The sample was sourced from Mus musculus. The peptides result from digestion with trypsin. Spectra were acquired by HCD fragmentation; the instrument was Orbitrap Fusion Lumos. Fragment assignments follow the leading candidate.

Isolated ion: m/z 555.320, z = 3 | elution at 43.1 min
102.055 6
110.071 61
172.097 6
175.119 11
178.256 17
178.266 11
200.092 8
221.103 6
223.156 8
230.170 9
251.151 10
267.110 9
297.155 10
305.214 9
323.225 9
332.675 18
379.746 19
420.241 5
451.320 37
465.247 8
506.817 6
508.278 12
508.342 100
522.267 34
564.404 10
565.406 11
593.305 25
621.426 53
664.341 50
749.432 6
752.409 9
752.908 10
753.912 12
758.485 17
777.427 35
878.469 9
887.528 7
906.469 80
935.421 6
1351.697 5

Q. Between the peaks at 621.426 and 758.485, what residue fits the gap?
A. For a gap of 137.059, the match is histidine (H), with residue mass 137.059.

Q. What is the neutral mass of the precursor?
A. It comes to 1662.938 Da, via (m/z − 1.00728) × 3.

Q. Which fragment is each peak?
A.
  451.320 y1
  508.342 y2
  621.426 y3
  758.485 y4
  379.746 y4^2
  887.528 y5
  465.247 b1
  593.305 b2
  664.341 b3
  777.427 b4
  906.469 b5
  522.267 b6^2
  749.432 a4
  878.469 a5
  223.156 int. HL-CO
  251.151 int. HL
  267.110 int. EH
  102.055 immonium E
  110.071 immonium H
  305.214 cleaved tag

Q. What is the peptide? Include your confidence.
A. (tmtpro)-C(cam)QALEHLGK(tmtpro) (prob. 0.99)

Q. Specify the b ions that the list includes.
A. b1, b2, b3, b4, b5 and b6.

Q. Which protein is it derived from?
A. Protein unc-45 homolog B (Unc45b, Q8CGY6), residues 84 to 92.